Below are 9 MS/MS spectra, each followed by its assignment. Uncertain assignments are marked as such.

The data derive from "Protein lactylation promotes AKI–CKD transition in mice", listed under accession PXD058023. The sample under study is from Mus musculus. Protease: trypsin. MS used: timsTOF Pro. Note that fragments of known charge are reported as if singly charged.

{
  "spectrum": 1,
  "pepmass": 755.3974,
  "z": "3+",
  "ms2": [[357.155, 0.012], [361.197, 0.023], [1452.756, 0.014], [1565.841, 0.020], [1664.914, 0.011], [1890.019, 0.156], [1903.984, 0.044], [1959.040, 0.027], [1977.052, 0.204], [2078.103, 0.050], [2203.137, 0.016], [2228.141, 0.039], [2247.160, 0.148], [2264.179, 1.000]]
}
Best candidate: WTSPQVIK(+86.04)ETHKPLGDWR (20%) or WTSPQVIKETHK(+86.04)PLGDWR (15%)
The site of the modification is ambiguous.
Observed mass: 2263.170 Da
Ion assignments, taking the likeliest candidate:
* 357.155 = b3-H2O
* 361.197 = y2
* 1452.756 = y11
* 1565.841 = y12
* 1664.914 = y13
* 1890.019 = y15
* 1903.984 = b16
* 1959.040 = y16-H2O
* 1977.052 = y16
* 2078.103 = y17
* 2264.179 = precursor

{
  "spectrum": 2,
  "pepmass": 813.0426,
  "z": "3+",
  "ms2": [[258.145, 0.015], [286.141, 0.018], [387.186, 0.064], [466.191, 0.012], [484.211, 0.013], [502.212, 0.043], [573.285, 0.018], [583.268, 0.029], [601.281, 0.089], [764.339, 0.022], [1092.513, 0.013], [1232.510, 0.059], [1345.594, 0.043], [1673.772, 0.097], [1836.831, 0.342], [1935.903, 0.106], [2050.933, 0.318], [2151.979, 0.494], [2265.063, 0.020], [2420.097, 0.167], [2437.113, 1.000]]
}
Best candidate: DGLTDVYNK(+86.04)IHMGNC(+57.02)AENTAK (40%)
Observed mass: 2436.106 Da
Ion assignments:
* 258.145 = a3
* 286.141 = b3
* 387.186 = b4
* 502.212 = b5
* 573.285 = a6
* 583.268 = b6-H2O
* 601.281 = b6
* 764.339 = b7
* 1092.513 = b9
* 1232.510 = y11
* 1345.594 = y12
* 1673.772 = y14
* 1836.831 = y15
* 1935.903 = y16
* 2050.933 = y17
* 2151.979 = y18
* 2265.063 = y19
* 2437.113 = precursor

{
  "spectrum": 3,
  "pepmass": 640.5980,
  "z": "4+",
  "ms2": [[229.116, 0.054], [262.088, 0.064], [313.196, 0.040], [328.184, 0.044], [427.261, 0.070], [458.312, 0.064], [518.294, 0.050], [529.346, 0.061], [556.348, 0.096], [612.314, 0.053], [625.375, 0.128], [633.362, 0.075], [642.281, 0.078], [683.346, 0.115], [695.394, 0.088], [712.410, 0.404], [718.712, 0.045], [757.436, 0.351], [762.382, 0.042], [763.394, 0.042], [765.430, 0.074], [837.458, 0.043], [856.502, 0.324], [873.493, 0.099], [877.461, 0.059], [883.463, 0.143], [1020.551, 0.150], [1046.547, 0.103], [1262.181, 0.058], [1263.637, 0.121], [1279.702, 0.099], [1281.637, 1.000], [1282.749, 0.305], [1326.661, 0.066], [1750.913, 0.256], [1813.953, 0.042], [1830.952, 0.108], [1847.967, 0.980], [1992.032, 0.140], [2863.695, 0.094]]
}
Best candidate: RLVAQGSPPLK(+86.04)EWQSLAGPHSSK (35%)
Observed mass: 2558.363 Da
Ion assignments:
* 313.196 = b6++
* 612.314 = y6
* 625.375 = b6
* 683.346 = y7
* 695.394 = b7-NH3
* 712.410 = b7
* 762.382 = y13-NH3++
* 883.463 = y9
* 1326.661 = y12
* 1750.913 = y15
* 1830.952 = y16-NH3
* 1847.967 = y16
* 1992.032 = y18

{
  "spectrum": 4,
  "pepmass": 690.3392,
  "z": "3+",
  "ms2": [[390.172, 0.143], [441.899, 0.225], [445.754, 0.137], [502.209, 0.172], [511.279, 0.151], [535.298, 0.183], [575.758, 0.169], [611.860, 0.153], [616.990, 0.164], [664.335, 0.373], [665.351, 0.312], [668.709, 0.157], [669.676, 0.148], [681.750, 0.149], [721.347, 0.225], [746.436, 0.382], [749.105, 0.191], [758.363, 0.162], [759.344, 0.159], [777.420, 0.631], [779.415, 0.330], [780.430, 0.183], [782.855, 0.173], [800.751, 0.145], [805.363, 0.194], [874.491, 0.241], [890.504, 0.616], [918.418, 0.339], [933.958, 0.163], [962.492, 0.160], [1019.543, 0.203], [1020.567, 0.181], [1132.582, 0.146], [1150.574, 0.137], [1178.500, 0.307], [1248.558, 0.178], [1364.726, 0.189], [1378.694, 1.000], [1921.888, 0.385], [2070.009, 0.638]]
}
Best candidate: AMKDEEK(+86.04)MEILEM(+15.99)QLK as its M+1 isotope (60%) or AMK(+86.04)DEEKMEILEM(+15.99)QLK as its M+1 isotope (15%)
The site of the modification is ambiguous.
Observed mass: 2067.996 Da (M+1 peak)
Ion assignments, taking the likeliest candidate:
* 390.172 = int(LEM(+15.99))
* 445.754 = y7++
* 535.298 = y4
* 664.335 = y5
* 758.363 = b12-H2O++
* 777.420 = y6
* 890.504 = y7
* 918.418 = b7
* 1019.543 = y8
* 1132.582 = y9-H2O
* 1150.574 = y9
* 1178.500 = b9
* 1364.726 = y10
* 1921.888 = b15

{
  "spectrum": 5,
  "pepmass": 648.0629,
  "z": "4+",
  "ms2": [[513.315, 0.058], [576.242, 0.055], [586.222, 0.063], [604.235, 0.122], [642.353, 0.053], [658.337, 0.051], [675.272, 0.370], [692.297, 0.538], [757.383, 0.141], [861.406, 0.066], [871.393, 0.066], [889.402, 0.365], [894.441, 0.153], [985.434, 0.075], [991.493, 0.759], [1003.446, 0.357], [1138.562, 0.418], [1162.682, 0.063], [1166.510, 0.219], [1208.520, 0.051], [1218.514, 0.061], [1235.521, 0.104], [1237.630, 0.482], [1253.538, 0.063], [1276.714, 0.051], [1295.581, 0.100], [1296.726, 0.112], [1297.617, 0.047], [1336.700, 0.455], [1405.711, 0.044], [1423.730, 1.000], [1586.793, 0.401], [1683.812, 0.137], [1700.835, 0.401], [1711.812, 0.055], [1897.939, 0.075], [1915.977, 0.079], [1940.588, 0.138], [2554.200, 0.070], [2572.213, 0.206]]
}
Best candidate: SHESYAK(+86.04)NYSVVFPHDEPLAGR (90%)
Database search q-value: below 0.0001
From protein: Sarcosine dehydrogenase, mitochondrial (Sardh, Q99LB7)
Residues: 461-482
Organism: Mus musculus
Observed mass: 2588.222 Da
Ion assignments:
* 513.315 = y5
* 576.242 = a5
* 586.222 = b5-H2O
* 604.235 = b5
* 642.353 = y6
* 675.272 = b6
* 757.383 = y7
* 861.406 = a7
* 871.393 = b7-H2O
* 889.402 = b7
* 894.441 = y8
* 985.434 = b8-H2O
* 991.493 = y9
* 1003.446 = b8
* 1138.562 = y10
* 1166.510 = b9
* 1235.521 = b10-H2O
* 1237.630 = y11
* 1253.538 = b10
* 1336.700 = y12
* 1405.711 = y13-H2O
* 1423.730 = y13
* 1586.793 = y14
* 1683.812 = y15-NH3
* 1700.835 = y15
* 1897.939 = y16-NH3

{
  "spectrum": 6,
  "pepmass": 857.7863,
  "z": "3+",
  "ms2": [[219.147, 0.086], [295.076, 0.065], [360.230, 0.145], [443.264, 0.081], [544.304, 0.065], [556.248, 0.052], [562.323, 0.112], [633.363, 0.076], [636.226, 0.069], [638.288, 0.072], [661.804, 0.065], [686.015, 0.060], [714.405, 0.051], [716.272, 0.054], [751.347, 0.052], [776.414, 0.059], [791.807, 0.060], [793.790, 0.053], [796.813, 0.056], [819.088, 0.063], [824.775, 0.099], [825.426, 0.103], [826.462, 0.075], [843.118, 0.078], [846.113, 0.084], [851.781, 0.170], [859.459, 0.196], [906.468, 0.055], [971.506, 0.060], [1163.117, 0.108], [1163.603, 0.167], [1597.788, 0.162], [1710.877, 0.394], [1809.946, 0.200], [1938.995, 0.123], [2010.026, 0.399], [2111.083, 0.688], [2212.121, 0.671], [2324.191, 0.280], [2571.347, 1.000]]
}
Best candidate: unknown
Observed mass: 2570.337 Da

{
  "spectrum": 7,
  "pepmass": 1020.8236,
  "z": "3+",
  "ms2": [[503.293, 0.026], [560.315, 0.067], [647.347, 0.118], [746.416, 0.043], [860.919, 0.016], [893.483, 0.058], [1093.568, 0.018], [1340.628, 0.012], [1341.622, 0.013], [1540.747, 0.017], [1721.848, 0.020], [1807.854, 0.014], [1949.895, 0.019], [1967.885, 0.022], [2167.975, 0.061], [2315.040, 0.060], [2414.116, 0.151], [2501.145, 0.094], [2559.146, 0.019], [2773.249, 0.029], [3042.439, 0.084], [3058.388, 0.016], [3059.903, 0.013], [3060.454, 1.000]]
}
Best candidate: YTALVDQEEKEDVK(+72.02)SC(+57.02)AEFVSGSQLR (35%)
Observed mass: 3059.449 Da
Ion assignments:
* 503.293 = y4
* 560.315 = y5
* 647.347 = y6
* 746.416 = y7
* 860.919 = b14++
* 893.483 = y8
* 1093.568 = y10
* 1340.628 = y12
* 1341.622 = y12 13C
* 1540.747 = y13
* 1807.854 = b15
* 1949.895 = b16-H2O
* 1967.885 = b16
* 2167.975 = b18
* 2315.040 = b19
* 2414.116 = b20
* 2501.145 = b21
* 2773.249 = b24
* 3060.454 = precursor

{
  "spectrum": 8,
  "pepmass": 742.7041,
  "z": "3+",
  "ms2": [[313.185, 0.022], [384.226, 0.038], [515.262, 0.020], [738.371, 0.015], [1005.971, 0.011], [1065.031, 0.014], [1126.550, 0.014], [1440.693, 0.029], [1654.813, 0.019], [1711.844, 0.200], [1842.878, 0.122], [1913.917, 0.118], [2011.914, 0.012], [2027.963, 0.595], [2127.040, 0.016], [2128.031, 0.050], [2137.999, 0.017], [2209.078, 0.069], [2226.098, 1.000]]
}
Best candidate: VVNAMGK(+86.04)QWHVEHFVC(+57.02)AK (40%)
Observed mass: 2225.090 Da
Ion assignments:
* 313.185 = b3
* 384.226 = b4
* 515.262 = b5
* 1005.971 = y16-NH3++
* 1126.550 = y9
* 1440.693 = y11
* 1654.813 = y12
* 1711.844 = y13
* 1842.878 = y14
* 1913.917 = y15
* 2027.963 = y16
* 2127.040 = y17
* 2226.098 = precursor

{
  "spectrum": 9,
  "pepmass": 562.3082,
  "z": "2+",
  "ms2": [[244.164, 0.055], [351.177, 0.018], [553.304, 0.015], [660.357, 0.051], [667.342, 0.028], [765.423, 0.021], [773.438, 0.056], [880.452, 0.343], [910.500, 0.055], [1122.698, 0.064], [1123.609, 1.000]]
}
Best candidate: GGVHLTK(+72.02)DPK (70%)
Observed mass: 1122.602 Da
Ion assignments:
* 244.164 = y2
* 351.177 = b4
* 553.304 = precursor-H2O++
* 660.357 = y5
* 765.423 = b7
* 773.438 = y6
* 880.452 = b8
* 910.500 = y7
* 1123.609 = precursor